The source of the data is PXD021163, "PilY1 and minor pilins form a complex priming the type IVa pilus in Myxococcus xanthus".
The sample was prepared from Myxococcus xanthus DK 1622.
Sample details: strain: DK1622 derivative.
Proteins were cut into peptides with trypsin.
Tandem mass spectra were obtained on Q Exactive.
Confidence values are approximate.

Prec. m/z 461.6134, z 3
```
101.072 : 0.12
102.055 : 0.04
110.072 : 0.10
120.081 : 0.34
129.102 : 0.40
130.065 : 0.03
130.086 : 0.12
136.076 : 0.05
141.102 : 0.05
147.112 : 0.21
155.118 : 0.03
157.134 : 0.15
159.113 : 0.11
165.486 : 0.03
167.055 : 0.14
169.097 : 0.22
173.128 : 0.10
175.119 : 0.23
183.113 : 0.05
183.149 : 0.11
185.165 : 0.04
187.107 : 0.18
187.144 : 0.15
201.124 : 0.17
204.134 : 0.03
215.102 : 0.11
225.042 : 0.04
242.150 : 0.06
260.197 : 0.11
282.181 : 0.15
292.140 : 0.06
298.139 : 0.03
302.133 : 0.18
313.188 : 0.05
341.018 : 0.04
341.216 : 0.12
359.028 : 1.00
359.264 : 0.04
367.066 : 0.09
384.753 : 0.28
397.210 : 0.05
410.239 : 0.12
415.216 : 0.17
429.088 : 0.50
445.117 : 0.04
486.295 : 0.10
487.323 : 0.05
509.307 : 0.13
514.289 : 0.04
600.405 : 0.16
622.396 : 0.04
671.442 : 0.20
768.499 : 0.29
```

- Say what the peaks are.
  147.112 = y1 +K, 260.197 = y2 +L, 359.264 = y3 +V, 487.323 = y4 +Q, 600.405 = y5 +I, 671.442 = y6 +A, 768.499 = y7 +P, 384.753 = y7(2+), 201.124 = b2 +LS, 415.216 = b4 +VD, 514.289 = b5 +V, 129.102 = y1-H2O, 130.086 = y1-NH3, 183.113 = b2-H2O, 282.181 = b3-H2O, 397.210 = b4-H2O, 173.128 = a2, 486.295 = a5, 302.133 = int SVD, 313.188 = int AIQ, 341.216 = int IQV, 410.239 = int PAIQ, 509.307 = int PAIQV, 101.072 = immonium Q

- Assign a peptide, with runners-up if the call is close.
  LSVDVTPAIQVLK
ID confidence: very high, 99%

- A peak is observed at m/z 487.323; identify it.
  The ion y4 gives the peak at m/z 487.323; it corresponds to the last 4 residues (QVLK), charge 1+.